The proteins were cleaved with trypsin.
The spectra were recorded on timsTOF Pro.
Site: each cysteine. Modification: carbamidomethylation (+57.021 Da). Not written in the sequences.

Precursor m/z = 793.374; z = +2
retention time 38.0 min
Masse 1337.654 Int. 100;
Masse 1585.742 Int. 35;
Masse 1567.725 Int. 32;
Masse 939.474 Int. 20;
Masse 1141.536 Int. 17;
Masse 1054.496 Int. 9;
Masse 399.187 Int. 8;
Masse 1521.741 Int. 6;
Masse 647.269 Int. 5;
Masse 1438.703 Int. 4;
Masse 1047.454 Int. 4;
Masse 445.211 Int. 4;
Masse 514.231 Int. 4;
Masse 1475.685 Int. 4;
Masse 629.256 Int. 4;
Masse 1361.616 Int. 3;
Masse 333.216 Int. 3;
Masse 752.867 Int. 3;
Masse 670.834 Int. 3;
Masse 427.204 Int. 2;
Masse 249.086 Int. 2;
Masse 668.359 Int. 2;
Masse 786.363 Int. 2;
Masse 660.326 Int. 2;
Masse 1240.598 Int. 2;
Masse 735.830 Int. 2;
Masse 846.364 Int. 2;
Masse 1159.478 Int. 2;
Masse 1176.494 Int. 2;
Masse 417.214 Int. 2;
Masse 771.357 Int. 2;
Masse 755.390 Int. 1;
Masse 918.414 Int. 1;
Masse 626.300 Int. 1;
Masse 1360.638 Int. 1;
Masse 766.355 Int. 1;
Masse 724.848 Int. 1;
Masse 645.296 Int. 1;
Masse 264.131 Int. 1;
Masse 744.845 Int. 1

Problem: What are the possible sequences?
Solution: M(+15.99)TPVSDPSSFSTVSK 99%

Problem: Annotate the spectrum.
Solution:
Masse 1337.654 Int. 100 [y13];
Masse 1585.742 Int. 35 [precursor];
Masse 1567.725 Int. 32 [?];
Masse 939.474 Int. 20 [y9];
Masse 1141.536 Int. 17 [y11];
Masse 1054.496 Int. 9 [y10];
Masse 399.187 Int. 8 [PVSD internal];
Masse 1521.741 Int. 6 [?];
Masse 647.269 Int. 5 [b6];
Masse 1438.703 Int. 4 [y14];
Masse 1047.454 Int. 4 [?];
Masse 445.211 Int. 4 [b4];
Masse 514.231 Int. 4 [b5-H2O];
Masse 1475.685 Int. 4 [?];
Masse 629.256 Int. 4 [b6-H2O];
Masse 1361.616 Int. 3 [?];
Masse 333.216 Int. 3 [y3];
Masse 752.867 Int. 3 [?];
Masse 670.834 Int. 3 [?];
Masse 427.204 Int. 2 [b4-H2O];
Masse 249.086 Int. 2 [?];
Masse 668.359 Int. 2 [y6];
Masse 786.363 Int. 2 [?];
Masse 660.326 Int. 2 [y13-H2O^2+];
Masse 1240.598 Int. 2 [y12];
Masse 735.830 Int. 2 [?];
Masse 846.364 Int. 2 [?];
Masse 1159.478 Int. 2 [?];
Masse 1176.494 Int. 2 [?];
Masse 417.214 Int. 2 [a4];
Masse 771.357 Int. 2 [?];
Masse 755.390 Int. 1 [y7];
Masse 918.414 Int. 1 [?];
Masse 626.300 Int. 1 [?];
Masse 1360.638 Int. 1 [?];
Masse 766.355 Int. 1 [?];
Masse 724.848 Int. 1 [?];
Masse 645.296 Int. 1 [?];
Masse 264.131 Int. 1 [?];
Masse 744.845 Int. 1 [?]